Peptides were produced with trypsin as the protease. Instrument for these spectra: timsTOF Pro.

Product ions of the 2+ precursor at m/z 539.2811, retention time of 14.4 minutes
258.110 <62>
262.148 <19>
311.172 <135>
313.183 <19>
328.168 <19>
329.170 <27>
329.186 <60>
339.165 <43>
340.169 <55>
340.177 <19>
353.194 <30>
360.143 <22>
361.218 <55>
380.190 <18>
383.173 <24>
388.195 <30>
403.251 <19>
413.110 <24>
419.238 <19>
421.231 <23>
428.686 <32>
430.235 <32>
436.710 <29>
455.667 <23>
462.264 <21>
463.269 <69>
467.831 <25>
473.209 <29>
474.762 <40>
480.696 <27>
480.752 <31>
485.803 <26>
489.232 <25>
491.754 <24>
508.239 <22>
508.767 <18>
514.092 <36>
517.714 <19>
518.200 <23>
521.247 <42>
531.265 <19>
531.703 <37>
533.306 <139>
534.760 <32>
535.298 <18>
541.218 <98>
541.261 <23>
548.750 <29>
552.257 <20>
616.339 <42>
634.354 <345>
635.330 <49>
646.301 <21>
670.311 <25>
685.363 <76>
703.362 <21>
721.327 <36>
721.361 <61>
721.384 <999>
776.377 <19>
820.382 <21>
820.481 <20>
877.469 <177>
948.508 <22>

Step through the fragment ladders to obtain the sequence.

Given a precursor m/z of 539.2811 and a charge of 2+, the neutral mass equals 1076.548 Da.

Take water plus a proton (19.018) as the start and read the y series from the C-terminus:
y2 262.148: +243.130 = a mass that would fit D + K, or R + S
y3 361.218: +99.070 = V
y4 462.264: +101.046 = T
y5 533.306: +71.042 = A
y6 634.354: +101.048 = T
y7 721.384: +87.030 = S
y 877.469: +156.085 = a mass that would fit R, or G + V
y 948.508: +71.039 = A
Difference between MH+ and the last y ion: 129.05 = E

Result: EA[156.085]STATV[243.130], incomplete where a mass is shown.

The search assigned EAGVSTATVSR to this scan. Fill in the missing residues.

156.085: GV, 156.090 by calculation
243.130: SR, 243.133 by calculation
Calculated mass 1076.546 Da; observed 1076.548 Da.

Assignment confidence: 99%
Explained peaks:
262.15 → y2+
361.22 → y3+
462.26 → y4+
533.31 → y5+
634.35 → y6+
721.38 → y7+
877.47 → y9+
948.51 → y10+
474.76 → y10++
258.11 → b3+
616.34 → y6-H2O+
703.36 → y7-H2O+
430.24 → y9-H2O++
339.17 → b4-H2O+